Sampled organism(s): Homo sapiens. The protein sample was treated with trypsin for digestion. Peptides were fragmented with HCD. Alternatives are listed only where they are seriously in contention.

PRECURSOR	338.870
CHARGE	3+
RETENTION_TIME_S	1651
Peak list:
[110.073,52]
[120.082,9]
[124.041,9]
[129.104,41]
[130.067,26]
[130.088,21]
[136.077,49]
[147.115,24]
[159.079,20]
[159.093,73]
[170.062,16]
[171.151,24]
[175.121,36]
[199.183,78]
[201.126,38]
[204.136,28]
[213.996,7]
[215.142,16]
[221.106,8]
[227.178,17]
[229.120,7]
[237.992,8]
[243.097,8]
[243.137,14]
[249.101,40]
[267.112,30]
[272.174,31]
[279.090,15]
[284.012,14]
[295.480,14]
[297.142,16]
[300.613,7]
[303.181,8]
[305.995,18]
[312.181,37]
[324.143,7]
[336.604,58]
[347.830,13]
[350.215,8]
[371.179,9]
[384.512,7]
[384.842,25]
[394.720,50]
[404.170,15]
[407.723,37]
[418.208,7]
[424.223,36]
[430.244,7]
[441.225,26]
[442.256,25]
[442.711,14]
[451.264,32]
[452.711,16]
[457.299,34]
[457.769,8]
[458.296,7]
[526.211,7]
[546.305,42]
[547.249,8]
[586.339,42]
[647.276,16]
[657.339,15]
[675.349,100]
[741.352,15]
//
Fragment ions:
675.349: y_5
199.183: a_2
394.720: y_6++
546.305: y_4
129.104: y_1-H2O
451.264: y_7++
442.256: y_7-H2O++
147.115: y_1
130.088: y_1-NH3
227.178: b_2
657.339: y_5-H2O
Plausible peptides:
  ILIEENRK 45%
  ILIEQ(+0.98)NRK 25%
  ILIEQN(+0.98)RK 20%
Neutral mass: 1013.588 Da